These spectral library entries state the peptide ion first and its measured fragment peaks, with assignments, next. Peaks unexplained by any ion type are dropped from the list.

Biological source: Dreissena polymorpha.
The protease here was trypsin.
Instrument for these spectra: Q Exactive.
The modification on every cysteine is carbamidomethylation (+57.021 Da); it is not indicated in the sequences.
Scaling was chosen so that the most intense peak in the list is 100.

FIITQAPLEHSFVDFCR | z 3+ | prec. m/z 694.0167
175.119:23 = y1;
183.149:12 = int(PL-CO);
197.128:11 = int(IT-H2O);
211.144:12 = int(PL);
215.139:20 = int(IT);
230.114:20 = int(TQ);
233.165:100 = a2;
261.160:44 = b2;
340.188:12 = int(PLE);
482.218:34 = y3;
703.830:26 = y11++;
739.349:12 = y12++;
843.378:18 = y6;
930.410:39 = y7;
1067.471:34 = y8;
1196.510:14 = y9;
1406.653:40 = y11
Confidence: 0.99

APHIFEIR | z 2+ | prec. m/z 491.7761
70.066:37 = imm P;
84.045:17 = imm E-H2O;
86.097:100 = imm L/I;
102.056:11 = imm E;
110.071:64 = imm H;
120.081:20 = imm F;
141.102:10 = a2;
158.092:6 = y1-NH3;
175.119:28 = y1;
223.155:18 = int(HI-CO);
235.119:10 = int(PH);
251.150:10 = int(HI);
288.202:18 = y2;
306.157:8 = b3;
407.731:17 = y6++;
564.311:24 = y4;
677.399:22 = y5;
814.453:10 = y6
Confidence: 0.99

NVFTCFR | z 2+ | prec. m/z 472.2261
72.081:65 = imm V;
87.056:5 = a1;
120.081:58 = imm F;
133.043:4 = imm C(cam);
158.093:5 = y1-NH3;
175.118:30 = y1;
186.123:100 = a2;
214.118:19 = b2;
322.187:4 = y2;
465.192:4 = y3-NH3;
482.224:4 = y3;
583.269:26 = y4;
730.334:58 = y5
Confidence: 0.99